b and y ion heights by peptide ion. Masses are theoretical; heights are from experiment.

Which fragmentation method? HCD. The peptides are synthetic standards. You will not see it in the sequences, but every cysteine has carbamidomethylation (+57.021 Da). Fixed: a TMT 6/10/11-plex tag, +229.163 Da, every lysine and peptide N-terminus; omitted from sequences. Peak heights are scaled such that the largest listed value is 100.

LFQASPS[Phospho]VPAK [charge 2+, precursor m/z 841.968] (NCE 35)
343.254=47.0 b1+
376.276=57.0 y1+
447.313=4.0 y2+
490.323=29.0 b2+
544.366=100.0 y3+
618.381=45.0 b3+
643.434=15.0 y4+
689.418=39.0 b4+
776.450=43.0 b5+

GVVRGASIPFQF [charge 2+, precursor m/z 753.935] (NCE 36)
166.086=11.0 y1+
287.192=6.0 b1+
294.145=30.0 y2+
385.248=8.0 b6++
386.260=8.0 b2+
428.764=39.0 b7++
441.213=5.0 y3+
485.306=50.0 b8++
533.832=86.0 b9++
538.266=34.0 y4+
607.366=70.0 b10++
641.430=6.0 b4+
671.396=100.0 b11++
769.488=5.0 b6+
856.520=24.0 b7+
969.604=42.0 b8+
1213.725=17.0 b10+
1220.679=3.0 y11+

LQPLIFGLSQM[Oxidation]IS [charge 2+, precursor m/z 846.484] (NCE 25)
219.134=8.7 y2+
343.254=8.7 b1+
366.169=39.1 y3+
471.313=47.8 b2+
494.228=13.0 y4+
581.260=21.7 y5+
681.450=21.7 b4+
751.365=13.0 y7+
794.534=100.0 b5+
898.434=26.1 y8+
941.602=47.8 b6+
998.624=34.8 b7+
1111.708=73.9 b8+
1198.740=34.8 b9+
1221.655=4.3 y11+
1326.798=13.0 b10+

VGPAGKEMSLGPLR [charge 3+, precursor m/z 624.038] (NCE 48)
175.119=100.0 y1+
288.203=4.0 y2+
329.239=47.0 b1+
385.256=14.0 y3+
386.260=49.0 b2+
442.277=19.0 y4+
484.818=16.0 b6++
549.340=30.0 b7++
554.350=8.0 b4+
555.361=12.0 y5+
611.371=8.0 b5+
614.860=12.0 b8++
642.393=11.0 y6+
658.376=18.0 b9++
658.882=14.0 y10++
714.918=3.0 b10++
743.429=6.0 b11++
771.437=10.0 y13++
773.434=21.0 y7+
902.476=7.0 y8+
1485.850=4.0 b11+

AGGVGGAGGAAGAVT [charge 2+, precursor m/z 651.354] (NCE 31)
120.066=6.2 y1+
219.134=56.3 y2+
415.250=6.2 b3+
514.319=31.2 b4+
571.340=12.5 b5+
628.362=25.0 b6+
699.399=56.3 b7+
756.420=31.2 b8+
813.442=93.7 b9+
884.479=93.7 b10+
955.516=50.0 b11+
1012.537=50.0 b12+
1083.574=100.0 b13+

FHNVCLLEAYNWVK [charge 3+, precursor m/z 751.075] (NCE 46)
257.652=18.0 b2++
314.674=100.0 b3++
364.208=42.0 b4++
376.276=46.0 y1+
377.239=19.0 b1+
444.223=32.0 b5++
475.344=33.0 y2+
500.765=5.0 b6++
514.298=47.0 b2+
628.340=39.0 b3+
661.423=10.0 y3+
727.409=23.0 b4+
775.466=5.0 y4+
887.440=11.0 b5+
938.530=2.0 y5+
1000.524=4.0 b6+
1113.608=1.0 b7+

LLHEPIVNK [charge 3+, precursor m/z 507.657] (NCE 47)
297.202=16.0 b3++
343.254=76.0 b1+
361.724=8.0 b4++
376.276=21.0 y1+
410.250=16.0 b5++
456.338=100.0 b2+
490.319=36.0 y2+
589.387=33.0 y3+
593.397=20.0 b3+
702.471=5.0 y4+
722.440=6.0 b4+
799.524=3.0 y5+